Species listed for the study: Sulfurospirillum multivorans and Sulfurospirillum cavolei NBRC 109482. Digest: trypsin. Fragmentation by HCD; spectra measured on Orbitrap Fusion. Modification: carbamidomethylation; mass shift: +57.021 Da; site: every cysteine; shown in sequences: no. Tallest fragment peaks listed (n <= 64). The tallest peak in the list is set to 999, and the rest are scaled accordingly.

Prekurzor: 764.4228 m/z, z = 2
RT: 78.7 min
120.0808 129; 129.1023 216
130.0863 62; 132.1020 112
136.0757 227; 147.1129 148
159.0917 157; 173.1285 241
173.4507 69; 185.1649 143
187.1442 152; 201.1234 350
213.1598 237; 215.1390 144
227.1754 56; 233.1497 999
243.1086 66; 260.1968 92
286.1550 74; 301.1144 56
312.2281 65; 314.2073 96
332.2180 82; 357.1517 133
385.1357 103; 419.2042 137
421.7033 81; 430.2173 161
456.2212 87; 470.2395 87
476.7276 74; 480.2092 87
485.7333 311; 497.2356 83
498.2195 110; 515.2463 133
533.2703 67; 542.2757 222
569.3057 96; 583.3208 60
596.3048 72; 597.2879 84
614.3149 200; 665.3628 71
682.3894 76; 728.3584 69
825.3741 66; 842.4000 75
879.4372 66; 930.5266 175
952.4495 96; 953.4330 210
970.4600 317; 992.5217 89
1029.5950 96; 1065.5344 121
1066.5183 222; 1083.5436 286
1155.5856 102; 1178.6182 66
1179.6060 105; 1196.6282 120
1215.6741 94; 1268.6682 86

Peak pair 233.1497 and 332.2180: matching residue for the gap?
The residue matching the gap of 99.0683 is valine (V), residue mass 99.0684.

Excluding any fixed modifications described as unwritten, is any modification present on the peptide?
None.

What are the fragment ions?
132.1020  y1
173.1285  int. VT-CO
185.1649  int. IV-CO
201.1234  int. VT
213.1598  int. IV
215.1390  y2-H2O
227.1754  int. LL
233.1497  y2
243.1086  int. NQ
301.1144  b3
314.2073  y3-H2O
332.2180  y3
357.1517  int. NNQ
385.1357  b4-NH3
456.2212  int. VNNQ
470.2395  int. NNQL
497.2356  b5-H2O
498.2195  b5-NH3
515.2463  b5
596.3048  b6-H2O
597.2879  b6-NH3
614.3149  b6
728.3584  b7
825.3741  b8-NH3
842.4000  b8
952.4495  b9-H2O
953.4330  b9-NH3
970.4600  b9
1065.5344  b10-H2O
1066.5183  b10-NH3
1083.5436  b10
1178.6182  b11-H2O
1179.6060  b11-NH3
1196.6282  b11

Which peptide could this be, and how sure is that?
QGDTIVNNQLLVTL
Probability: 99%
Alternatives: none